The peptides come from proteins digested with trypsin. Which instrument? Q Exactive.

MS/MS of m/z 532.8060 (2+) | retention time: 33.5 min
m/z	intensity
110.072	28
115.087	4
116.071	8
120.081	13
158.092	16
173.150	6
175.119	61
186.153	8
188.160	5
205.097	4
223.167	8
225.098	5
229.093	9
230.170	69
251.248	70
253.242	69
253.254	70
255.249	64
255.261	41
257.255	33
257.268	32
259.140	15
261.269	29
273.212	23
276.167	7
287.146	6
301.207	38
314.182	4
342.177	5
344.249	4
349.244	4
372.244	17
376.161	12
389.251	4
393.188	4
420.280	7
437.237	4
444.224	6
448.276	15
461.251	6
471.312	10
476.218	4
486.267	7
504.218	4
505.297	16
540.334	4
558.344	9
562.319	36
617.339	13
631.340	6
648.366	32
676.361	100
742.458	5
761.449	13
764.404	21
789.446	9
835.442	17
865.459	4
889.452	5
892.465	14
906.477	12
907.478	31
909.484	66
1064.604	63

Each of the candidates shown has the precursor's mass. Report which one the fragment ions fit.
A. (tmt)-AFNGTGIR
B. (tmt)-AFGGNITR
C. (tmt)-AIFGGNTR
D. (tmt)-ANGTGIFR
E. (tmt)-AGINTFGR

The answer is B. The b and y ions that match come to 6 for A, 11 for B, 5 for C, 3 for D and 4 for E.

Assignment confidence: confident
Peak identities: [(175.119, "y1"), (276.167, "y2"), (389.251, "y3"), (617.339, "y6"), (764.404, "y7"), (301.207, "b1"), (448.276, "b2"), (505.297, "b3"), (562.319, "b4"), (676.361, "b5"), (789.446, "b6"), (158.092, "y1-NH3"), (259.140, "y2-NH3"), (486.267, "y4-NH3"), (273.212, "a1"), (420.280, "a2"), (648.366, "a5"), (761.449, "a6"), (1064.604, "precursor"), (229.093, "internal GGN"), (342.177, "internal GGNI"), (376.161, "internal FGGN"), (120.081, "imm F"), (230.170, "whole tag")]